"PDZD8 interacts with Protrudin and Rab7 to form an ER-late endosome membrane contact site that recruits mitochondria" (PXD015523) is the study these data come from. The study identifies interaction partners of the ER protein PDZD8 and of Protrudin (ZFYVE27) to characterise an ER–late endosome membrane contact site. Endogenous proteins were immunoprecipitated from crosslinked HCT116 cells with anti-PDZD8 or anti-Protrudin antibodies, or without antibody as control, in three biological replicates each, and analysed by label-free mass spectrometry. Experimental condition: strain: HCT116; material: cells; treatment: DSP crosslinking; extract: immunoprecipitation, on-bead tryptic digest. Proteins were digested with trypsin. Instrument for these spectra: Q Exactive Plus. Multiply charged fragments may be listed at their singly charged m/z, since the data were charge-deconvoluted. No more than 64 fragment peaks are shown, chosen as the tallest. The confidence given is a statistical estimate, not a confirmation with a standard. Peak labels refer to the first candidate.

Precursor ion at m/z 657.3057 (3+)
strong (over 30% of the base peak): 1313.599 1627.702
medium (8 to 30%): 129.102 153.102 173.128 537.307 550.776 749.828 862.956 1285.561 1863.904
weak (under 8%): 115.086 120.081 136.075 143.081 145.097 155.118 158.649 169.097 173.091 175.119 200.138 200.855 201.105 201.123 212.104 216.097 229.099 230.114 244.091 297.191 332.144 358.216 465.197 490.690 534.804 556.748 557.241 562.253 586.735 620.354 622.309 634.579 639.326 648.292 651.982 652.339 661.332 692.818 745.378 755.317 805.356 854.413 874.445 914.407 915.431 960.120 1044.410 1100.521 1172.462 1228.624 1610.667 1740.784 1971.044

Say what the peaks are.
y14+	1627.702
y11+	1285.561
y13++	749.828
b2+	143.081
y15+	1740.784
a2+	115.086
y16++	914.407
y6+	755.317
y10++	586.735
y14-NH3+	1610.667
y12++	692.818
y8++	465.197
b3-H2O+	212.104
b3+	230.114
y9+	1044.410
y1+	175.119
y14-H2O++	805.356
y10+	1172.462

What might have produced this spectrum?
AASIENVLQDSSPEHC[Carbamidomethyl]GR - firm, 99%

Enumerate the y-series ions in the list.
y1, y6, y8, y9, y10, y11, y12, y13, y14, y15 and y16.